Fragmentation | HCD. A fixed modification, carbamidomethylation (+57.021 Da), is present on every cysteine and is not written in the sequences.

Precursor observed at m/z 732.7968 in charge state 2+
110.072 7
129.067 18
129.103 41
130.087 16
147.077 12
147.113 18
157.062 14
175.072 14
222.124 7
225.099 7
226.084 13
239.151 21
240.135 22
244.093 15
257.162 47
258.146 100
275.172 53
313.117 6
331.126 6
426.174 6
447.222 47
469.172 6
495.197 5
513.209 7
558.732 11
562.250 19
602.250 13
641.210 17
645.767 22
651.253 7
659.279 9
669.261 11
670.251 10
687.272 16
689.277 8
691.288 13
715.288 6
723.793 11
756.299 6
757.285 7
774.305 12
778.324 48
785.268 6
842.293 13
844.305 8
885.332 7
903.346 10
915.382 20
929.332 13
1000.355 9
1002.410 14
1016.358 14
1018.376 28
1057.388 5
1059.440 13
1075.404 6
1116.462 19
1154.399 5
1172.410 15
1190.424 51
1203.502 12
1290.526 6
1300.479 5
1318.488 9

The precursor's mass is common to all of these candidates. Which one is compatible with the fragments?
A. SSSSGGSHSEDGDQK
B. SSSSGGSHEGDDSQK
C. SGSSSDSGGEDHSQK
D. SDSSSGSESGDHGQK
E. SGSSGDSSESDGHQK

(A)

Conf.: high
Fragment assignments:
* 258.146 = y2-NH3
* 275.172 = y2
* 1190.424 = b13
* 778.324 = y7
* 447.222 = y4
* 257.162 = y2-H2O
* 129.103 = y1-H2O
* 1018.376 = b11
* 645.767 = y13++
* 915.382 = y8
* 562.250 = y5
* 1116.462 = y11
* 147.113 = y1
* 687.272 = b8
* 130.087 = y1-NH3
* 244.093 = b3-H2O
* 1172.410 = b13-H2O
* 175.072 = b2
* 1002.410 = y9
* 157.062 = b2-H2O
* 1059.440 = y10
* 602.250 = y12++
* 691.288 = y6
* 147.077 = a2
* 1203.502 = y12
* 774.305 = b9
* 723.793 = parent-H2O++
* 669.261 = b8-H2O
* 558.732 = y11++
* 903.346 = b10
* 1318.488 = b14
* 659.279 = a8
* 689.277 = y14++
* 225.099 = internal SH
* 110.072 = imm(H)
* 885.332 = b10-H2O
* 756.299 = b9-H2O
* 1290.526 = y13
* 331.126 = b4-H2O
* 469.172 = internal HSED
* 1075.404 = b12
* 1057.388 = b12-H2O
* 1300.479 = b14-H2O